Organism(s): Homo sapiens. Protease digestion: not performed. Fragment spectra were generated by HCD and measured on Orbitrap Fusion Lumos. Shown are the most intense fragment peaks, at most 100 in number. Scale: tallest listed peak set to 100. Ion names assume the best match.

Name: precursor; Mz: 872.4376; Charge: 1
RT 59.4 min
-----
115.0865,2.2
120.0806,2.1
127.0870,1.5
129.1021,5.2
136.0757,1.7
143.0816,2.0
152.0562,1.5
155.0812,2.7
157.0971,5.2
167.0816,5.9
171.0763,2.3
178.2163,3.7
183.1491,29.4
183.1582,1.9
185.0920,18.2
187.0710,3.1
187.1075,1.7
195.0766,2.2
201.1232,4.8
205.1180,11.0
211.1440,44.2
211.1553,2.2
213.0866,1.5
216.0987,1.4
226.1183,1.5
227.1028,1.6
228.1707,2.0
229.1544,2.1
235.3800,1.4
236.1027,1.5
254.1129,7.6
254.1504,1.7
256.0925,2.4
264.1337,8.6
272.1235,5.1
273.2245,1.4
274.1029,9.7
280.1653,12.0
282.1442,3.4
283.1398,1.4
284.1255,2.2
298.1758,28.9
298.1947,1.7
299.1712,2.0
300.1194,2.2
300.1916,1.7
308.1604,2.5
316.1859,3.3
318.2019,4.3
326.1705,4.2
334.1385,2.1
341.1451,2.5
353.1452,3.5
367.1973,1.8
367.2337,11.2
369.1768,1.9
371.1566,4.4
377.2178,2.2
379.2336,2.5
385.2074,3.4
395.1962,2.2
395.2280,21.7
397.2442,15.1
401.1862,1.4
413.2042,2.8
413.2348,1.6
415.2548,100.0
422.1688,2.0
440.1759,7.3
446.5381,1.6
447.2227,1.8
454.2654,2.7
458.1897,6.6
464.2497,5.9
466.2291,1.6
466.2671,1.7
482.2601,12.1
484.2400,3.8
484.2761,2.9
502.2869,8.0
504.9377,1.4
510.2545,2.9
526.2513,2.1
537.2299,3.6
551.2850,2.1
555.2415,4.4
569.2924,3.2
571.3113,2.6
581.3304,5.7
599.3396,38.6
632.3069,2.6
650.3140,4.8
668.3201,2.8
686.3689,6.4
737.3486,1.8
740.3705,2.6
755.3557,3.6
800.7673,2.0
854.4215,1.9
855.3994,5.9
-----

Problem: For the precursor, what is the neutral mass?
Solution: Subtract 1.00728 from the m/z and multiply the result by 1: 871.430 Da.

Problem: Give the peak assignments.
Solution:
205.12: y2+ +SV
318.20: y3+ +L
415.25: y4+ +P
502.29: y5+ +S
599.34: y6+ +P
686.37: y7+ +S
187.07: b2+ +DA
274.10: b3+ +S
371.16: b4+ +P
458.19: b5+ +S
555.24: b6+ +P
668.32: b7+ +L
755.36: b8+ +S
187.11: y2-H2O+
300.19: y3-H2O+
397.24: y4-H2O+
484.28: y5-H2O+
581.33: y6-H2O+
353.15: b4-H2O+
440.18: b5-H2O+
537.23: b6-H2O+
650.31: b7-H2O+
737.35: b8-H2O+
854.42: prec-H2O+
157.10: int. SP-CO
167.08: int. SP-H2O
183.15: int. PL-CO
185.09: int. SP
201.12: int. LS
211.14: int. PL
254.11: int. SPS-H2O
264.13: int. PSP-H2O
272.12: int. SPS
280.17: int. SPL-H2O
282.14: int. PSP
298.18: int. SPL
369.18: int. SPSP
385.21: int. SPLS
395.23: int. PSPL
482.26: int. PSPLS

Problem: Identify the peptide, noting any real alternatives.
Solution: DASPSPLSV [99%]